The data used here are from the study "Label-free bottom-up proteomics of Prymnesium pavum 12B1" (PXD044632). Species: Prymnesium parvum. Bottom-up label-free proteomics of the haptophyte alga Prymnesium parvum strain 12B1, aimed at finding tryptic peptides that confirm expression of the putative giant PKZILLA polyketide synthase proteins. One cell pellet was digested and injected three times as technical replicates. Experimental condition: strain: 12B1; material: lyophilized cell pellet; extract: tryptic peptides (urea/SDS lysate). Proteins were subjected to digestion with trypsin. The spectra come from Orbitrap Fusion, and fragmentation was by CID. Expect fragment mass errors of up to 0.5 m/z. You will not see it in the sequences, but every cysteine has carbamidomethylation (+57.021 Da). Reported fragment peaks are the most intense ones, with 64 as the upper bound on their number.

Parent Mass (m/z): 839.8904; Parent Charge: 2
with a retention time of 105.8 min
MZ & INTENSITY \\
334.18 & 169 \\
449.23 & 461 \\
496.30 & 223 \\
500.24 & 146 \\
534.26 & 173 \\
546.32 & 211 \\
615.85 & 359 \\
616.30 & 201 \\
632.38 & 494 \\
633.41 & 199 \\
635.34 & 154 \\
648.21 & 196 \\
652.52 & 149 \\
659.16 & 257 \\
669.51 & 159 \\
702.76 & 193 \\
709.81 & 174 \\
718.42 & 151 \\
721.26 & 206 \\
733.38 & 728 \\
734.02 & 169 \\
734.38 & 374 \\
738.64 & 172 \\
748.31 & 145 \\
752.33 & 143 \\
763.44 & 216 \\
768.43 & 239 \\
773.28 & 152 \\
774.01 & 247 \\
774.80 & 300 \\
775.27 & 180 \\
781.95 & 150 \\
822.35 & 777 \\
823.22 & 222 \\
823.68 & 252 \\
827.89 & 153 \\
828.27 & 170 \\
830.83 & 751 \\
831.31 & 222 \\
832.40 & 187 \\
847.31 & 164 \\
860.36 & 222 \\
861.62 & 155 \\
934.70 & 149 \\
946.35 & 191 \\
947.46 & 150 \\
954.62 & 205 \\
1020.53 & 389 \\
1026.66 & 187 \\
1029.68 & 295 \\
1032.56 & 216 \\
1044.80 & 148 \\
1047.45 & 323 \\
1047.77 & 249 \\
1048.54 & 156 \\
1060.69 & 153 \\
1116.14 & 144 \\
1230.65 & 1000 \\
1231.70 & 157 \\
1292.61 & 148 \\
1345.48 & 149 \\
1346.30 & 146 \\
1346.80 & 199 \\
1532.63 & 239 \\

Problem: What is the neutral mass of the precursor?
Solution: By the relation M = (m/z − 1.00728) × 2, M is 1677.766 Da.

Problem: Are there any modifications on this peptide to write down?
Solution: No, none to report.

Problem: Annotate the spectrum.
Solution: 632.38 is y6, 733.38 is y7, 832.40 is y8, 1020.53 is y10, 1230.65 is y12, 615.85 is y12^2+, 334.18 is b2, 449.23 is b3, 546.32 is b4, 847.31 is b7, 1047.45 is b9, 1532.63 is b14, 830.83 is precursor-H2O^2+, 633.41 is y6 M+1

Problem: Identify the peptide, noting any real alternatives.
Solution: FWDPLGMVTPSDGEK (almost certain, 99%)